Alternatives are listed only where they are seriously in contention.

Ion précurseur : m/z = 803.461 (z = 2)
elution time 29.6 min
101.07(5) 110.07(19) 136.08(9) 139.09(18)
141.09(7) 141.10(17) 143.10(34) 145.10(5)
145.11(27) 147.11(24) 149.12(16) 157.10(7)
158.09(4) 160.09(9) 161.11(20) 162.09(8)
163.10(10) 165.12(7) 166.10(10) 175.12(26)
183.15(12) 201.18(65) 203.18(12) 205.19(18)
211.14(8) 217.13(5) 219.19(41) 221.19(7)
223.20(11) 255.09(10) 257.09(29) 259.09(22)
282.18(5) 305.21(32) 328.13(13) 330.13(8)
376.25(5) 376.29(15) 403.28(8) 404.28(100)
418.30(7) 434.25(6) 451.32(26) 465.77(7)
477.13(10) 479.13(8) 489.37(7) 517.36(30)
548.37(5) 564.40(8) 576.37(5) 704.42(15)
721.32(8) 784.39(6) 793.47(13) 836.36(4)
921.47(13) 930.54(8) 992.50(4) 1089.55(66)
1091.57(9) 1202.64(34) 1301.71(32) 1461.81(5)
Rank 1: (itraq8)-VLPAPMLQYGGR
Estimated confidence: strong
Lower-ranked matches: none
Mods: an iTRAQ 8-plex tag on the N-terminus
Bonds covered: 5 of 11
Neutral mass: 1604.907 Da
Annotation:
ion	m/z
y1	175.12
y8	921.47
y9	992.50
y10	1089.55
y11	1202.64
b1	404.28
b2	517.36
y1-NH3	158.09
a1	376.29
a2	489.37
int LPA	282.18
Imm-Q	101.07
Imm-Y	136.08
whole tag	305.21

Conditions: Material from Acanthochromis polyacanthus was analysed. Sample details: material: whole brain; time: juvenile, 5 weeks old; extract: protein, tryptic peptides, SCX fractionated; mixed channels: control and elevated CO2 (short-term, long-term, inter-generational) for sensitive and tolerant parental phenotypes. Peptides were generated by digestion with trypsin. Mass spectrometer: Q Exactive HF.